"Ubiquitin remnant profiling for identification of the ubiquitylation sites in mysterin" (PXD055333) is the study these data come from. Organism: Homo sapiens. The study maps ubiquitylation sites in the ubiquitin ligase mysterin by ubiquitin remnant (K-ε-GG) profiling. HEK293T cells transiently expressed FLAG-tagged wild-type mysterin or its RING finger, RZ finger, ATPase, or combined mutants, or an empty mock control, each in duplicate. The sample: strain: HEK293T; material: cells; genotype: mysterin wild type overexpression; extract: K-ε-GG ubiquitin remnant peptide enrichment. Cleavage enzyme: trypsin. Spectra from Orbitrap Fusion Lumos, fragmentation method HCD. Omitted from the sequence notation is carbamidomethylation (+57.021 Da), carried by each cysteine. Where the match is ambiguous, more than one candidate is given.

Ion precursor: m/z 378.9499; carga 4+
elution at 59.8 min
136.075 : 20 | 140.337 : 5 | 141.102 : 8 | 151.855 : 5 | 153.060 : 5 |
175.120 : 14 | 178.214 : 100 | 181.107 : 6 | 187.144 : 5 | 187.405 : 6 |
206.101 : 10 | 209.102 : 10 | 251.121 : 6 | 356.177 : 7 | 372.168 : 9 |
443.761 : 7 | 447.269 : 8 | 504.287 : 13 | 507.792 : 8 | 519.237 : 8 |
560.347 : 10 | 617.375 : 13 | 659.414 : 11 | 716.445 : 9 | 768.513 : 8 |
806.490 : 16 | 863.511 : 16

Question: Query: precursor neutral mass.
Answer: 1511.770 Da. Working: subtract the proton mass 1.00728 from the m/z, then multiply by 4.

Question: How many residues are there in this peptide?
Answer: Number of residues: 11.

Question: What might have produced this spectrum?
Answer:
* MFYAHFVLSK[GG]R - 99%

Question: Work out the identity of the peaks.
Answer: {"175.120": "y1 +R", "504.287": "y3 +SK[GG]", "617.375": "y4 +L", "716.445": "y5 +V", "863.511": "y6 +F", "251.121": "a2", "372.168": "internal-YAH", "519.237": "internal-FYAH", "136.075": "imm Y"}

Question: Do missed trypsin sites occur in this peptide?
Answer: Count: 0.

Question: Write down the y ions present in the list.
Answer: y1, y3, y4, y5 and y6.

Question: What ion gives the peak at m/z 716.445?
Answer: m/z 716.445 is labelled y5, which refers to the last 5 residues (VLSKR), charge 1+.

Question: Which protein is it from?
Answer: Double-strand-break repair protein rad21 homolog (RAD21, O60216), residues 1 to 11.